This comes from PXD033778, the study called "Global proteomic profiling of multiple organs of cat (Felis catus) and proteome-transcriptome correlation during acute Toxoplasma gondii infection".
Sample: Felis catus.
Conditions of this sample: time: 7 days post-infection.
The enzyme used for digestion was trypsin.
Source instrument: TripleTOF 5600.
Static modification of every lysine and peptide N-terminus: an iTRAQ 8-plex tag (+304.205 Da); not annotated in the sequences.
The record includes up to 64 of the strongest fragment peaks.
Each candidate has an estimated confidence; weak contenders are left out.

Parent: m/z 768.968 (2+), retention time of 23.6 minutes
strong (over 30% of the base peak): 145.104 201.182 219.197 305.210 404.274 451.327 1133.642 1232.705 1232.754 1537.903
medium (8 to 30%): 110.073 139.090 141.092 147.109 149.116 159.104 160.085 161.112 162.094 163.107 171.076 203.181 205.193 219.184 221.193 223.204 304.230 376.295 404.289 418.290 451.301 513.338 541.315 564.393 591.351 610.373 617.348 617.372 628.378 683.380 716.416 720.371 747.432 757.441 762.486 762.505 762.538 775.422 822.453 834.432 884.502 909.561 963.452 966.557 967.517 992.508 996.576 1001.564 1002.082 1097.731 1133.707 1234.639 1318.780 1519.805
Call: VHSFPTLK (firm, 98%)
Formula: C58[13C]14H117N17[15N]2O17; Calculated mass: 1535.9285 Da; Intensity explained: 25%; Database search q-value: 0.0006; Protein match: Protein disulfide-isomerase (P4HB, A0ABI7YP54); Residues: 439-446; Stretches of unproven order: P5-T6
Peak labels: 451.327 -> y(1) +K, 564.393 -> y(2) +L, 762.505 -> y(4) +PT, 909.561 -> y(5) +F, 996.576 -> y(6) +S, 1133.642 -> y(7) +H, 404.274 -> b(1) +V, 628.378 -> b(3) +HS, 775.422 -> b(4) +F, 610.373 -> b(3)-H2O, 757.441 -> b(4)-H2O, 513.338 -> a(2), 110.073 -> immonium H, 305.210 -> cleaved tag